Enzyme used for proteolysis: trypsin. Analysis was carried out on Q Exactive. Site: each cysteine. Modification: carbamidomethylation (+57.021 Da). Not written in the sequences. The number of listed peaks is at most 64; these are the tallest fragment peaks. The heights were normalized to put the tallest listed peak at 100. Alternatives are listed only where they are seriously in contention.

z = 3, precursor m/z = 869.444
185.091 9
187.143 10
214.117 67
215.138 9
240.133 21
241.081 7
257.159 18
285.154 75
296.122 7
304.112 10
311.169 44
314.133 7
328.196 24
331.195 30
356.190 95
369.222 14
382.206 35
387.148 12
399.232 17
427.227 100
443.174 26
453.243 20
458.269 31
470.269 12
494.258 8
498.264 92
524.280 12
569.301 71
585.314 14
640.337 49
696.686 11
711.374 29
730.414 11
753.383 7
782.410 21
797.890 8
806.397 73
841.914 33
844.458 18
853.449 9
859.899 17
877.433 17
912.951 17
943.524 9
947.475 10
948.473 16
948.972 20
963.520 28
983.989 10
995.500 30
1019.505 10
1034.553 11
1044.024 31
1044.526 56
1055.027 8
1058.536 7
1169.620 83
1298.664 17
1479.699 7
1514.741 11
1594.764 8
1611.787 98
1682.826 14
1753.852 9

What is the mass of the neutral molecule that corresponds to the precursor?
First m/z − 1.00728, then × 3: 2605.310 Da.

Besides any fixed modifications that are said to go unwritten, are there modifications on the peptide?
No modification to report.

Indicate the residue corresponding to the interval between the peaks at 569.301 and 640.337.
The two peaks differ by 71.036; this matches alanine (A), residue mass 71.037.

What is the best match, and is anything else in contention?
AAAAAAAAAAAAAAPSEEPEVNGSKPVSR - 99%

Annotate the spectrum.
| m/z | ion |
|---|---|
| 458.27 | y(4) |
| 730.41 | y(7) |
| 844.46 | y(8) |
| 943.52 | y(9) |
| 1169.62 | y(11) |
| 585.31 | y(11)++ |
| 1298.66 | y(12) |
| 1514.74 | y(14) |
| 1611.79 | y(15) |
| 806.40 | y(15)++ |
| 1682.83 | y(16) |
| 841.91 | y(16)++ |
| 1753.85 | y(17) |
| 877.43 | y(17)++ |
| 912.95 | y(18)++ |
| 948.47 | y(19)++ |
| 983.99 | y(20)++ |
| 1019.51 | y(21)++ |
| 1055.03 | y(22)++ |
| 214.12 | b(3) |
| 285.15 | b(4) |
| 356.19 | b(5) |
| 427.23 | b(6) |
| 498.26 | b(7) |
| 569.30 | b(8) |
| 640.34 | b(9) |
| 711.37 | b(10) |
| 782.41 | b(11) |
| 853.45 | b(12) |
| 328.20 | y(6)-H2O++ |
| 1594.76 | y(15)-NH3 |
| 797.89 | y(15)-NH3++ |
| 257.16 | a(4) |
| 399.23 | a(6) |
| 470.27 | a(7) |
| 185.09 | int(PS) |
| 240.13 | int(AAP) |
| 296.12 | int(PSE-H2O) |
| 311.17 | int(AAAP) |
| 314.13 | int(PSE) |
| 443.17 | int(PSEE) |
| 948.97 | y(19)++ isotope |

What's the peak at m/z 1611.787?
m/z 1611.787 = y(15); the last 15 residues (PSEEPEVNGSKPVSR), charge 1+.